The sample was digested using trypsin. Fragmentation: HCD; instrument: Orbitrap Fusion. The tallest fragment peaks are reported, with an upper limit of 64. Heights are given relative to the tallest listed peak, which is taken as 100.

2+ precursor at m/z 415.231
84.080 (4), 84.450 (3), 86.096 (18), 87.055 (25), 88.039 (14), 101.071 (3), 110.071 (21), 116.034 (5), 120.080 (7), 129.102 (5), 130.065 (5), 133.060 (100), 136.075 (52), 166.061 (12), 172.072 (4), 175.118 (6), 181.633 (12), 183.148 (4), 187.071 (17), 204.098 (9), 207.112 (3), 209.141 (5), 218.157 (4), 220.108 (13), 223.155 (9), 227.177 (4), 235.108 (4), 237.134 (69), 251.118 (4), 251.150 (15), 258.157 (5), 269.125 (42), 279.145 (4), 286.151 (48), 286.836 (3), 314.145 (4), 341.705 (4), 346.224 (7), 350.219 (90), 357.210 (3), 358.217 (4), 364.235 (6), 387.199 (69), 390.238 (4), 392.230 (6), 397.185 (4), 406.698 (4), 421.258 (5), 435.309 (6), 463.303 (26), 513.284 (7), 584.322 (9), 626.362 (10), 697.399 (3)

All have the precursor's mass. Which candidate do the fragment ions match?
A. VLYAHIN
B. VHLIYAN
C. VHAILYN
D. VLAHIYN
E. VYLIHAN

VHLIYAN (B). b and y ion matches: 3 for A, 7 for B, 4 for C, 3 for D and 4 for E.

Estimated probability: 95%
Explained peaks:
- y1, 133.060
- b3, 350.219
- b2, 237.134
- Y immonium, 136.075
- b4, 463.303
- N immonium, 87.055
- H immonium, 110.071
- L/I immonium, 86.096
- y2-NH3, 187.071
- internal-HL, 251.150
- b5, 626.362
- y2, 204.098
- internal-HL-CO, 223.155
- internal-HLI, 364.235
- a4, 435.309
- y1-NH3, 116.034
- a2, 209.141
- internal-YA, 235.108
- internal-LI, 227.177
- internal-LIY, 390.238
- b6, 697.399
- internal-YA-CO, 207.112